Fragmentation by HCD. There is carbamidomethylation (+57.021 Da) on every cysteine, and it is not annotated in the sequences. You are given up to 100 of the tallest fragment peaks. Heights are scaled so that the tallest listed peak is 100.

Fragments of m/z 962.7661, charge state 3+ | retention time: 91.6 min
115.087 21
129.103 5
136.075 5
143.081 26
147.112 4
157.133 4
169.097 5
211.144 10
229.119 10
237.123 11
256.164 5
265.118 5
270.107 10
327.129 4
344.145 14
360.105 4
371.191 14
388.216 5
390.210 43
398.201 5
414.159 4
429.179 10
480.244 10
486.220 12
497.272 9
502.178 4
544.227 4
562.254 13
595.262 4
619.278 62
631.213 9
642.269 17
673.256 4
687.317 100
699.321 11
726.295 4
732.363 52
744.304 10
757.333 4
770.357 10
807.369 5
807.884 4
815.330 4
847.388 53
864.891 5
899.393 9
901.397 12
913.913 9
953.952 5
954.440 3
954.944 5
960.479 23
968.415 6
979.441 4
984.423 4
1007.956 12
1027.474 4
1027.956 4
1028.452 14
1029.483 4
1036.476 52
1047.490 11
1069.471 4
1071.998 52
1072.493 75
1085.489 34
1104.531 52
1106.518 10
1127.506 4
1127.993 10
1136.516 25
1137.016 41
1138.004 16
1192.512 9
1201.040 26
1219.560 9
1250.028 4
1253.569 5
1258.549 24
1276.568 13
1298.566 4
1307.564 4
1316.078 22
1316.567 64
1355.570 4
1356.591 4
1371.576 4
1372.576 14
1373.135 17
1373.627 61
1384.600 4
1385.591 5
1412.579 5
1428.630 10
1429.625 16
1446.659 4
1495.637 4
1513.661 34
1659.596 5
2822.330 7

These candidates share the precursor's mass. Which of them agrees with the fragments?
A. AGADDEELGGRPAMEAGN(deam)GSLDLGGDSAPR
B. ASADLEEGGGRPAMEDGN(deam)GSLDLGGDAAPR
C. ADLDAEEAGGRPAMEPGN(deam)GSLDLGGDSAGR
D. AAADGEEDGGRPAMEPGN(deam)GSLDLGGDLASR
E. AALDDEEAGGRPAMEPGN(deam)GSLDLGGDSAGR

E fits best. b and y ions matched in the spectrum: 1 for A, 1 for B, 28 for C, 2 for D and 33 for E.

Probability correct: 99%
Fragment matches: y4 at 390.210; y6 at 562.254; y7 at 619.278; y8 at 732.363; y9 at 847.388; y10 at 960.479; y11 at 1047.490; y12 at 1104.531; y13 at 1219.560; y14 at 1276.568; y15 at 1373.627; y15(2+) at 687.317; y19(2+) at 901.397; y20(2+) at 979.441; y21(2+) at 1007.956; y22(2+) at 1036.476; y23(2+) at 1071.998; y24(2+) at 1136.516; y25(2+) at 1201.040; y26(2+) at 1258.549; y27(2+) at 1316.078; b2 at 143.081; b3 at 256.164; b4 at 371.191; b5 at 486.220; b7 at 744.304; b8 at 815.330; b11 at 1085.489; b13 at 1253.569; b14 at 1384.600; b15 at 1513.661; b15(2+) at 757.333; b29(2+) at 1356.591; y11-H2O at 1029.483; y22-H2O(2+) at 1027.474; y22-NH3(2+) at 1027.956; y24-H2O(2+) at 1127.506; y24-NH3(2+) at 1127.993; y25-NH3(2+) at 1192.512; y26-NH3(2+) at 1250.028; y27-NH3(2+) at 1307.564; b7-H2O at 726.295; b15-H2O at 1495.637; b22-NH3(2+) at 1069.471; a2 at 115.087; int(PA) at 169.097; int(LD) at 229.119; int(PGN(deam)) at 270.107; int(PGN(deam)G) at 327.129; int(LDD) at 344.145; int(DDE) at 360.105; int(PGN(deam)GS) at 414.159; int(PAME) at 429.179; y23(2+) M+1 at 1072.493; y24(2+) M+1 at 1137.016; b14 M+1 at 1385.591